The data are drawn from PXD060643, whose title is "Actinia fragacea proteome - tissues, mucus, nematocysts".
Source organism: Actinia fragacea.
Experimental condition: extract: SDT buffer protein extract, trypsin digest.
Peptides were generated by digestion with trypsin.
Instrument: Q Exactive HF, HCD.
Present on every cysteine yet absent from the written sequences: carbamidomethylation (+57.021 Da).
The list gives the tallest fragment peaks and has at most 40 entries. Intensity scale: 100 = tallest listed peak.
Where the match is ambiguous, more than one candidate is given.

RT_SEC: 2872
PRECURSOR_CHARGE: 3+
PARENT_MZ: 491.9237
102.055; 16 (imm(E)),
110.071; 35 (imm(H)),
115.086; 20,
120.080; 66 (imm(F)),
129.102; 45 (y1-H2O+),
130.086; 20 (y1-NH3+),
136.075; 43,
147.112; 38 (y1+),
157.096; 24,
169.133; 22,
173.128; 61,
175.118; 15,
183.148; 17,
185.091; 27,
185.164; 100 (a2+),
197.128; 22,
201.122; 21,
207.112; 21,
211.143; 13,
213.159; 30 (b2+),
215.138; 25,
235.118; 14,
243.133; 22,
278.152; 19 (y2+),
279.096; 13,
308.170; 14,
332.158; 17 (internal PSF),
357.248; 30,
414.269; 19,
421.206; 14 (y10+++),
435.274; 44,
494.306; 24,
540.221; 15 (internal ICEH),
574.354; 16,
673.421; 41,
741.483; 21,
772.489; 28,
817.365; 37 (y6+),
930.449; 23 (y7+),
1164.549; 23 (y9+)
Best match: IVPSFICEHIMK (99%)
Modifications: only the fixed ones; Monoisotopic mass: 1472.7520 Da; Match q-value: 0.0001; Protein match: Syntenin-1-like (LOC116303745, A0A6P8IQJ3); Precursor neutral mass: 1472.749 Da; Specificity: one end was not made by the enzyme; Order not shown by the fragments: I1-V2, S4-F5, C7-I10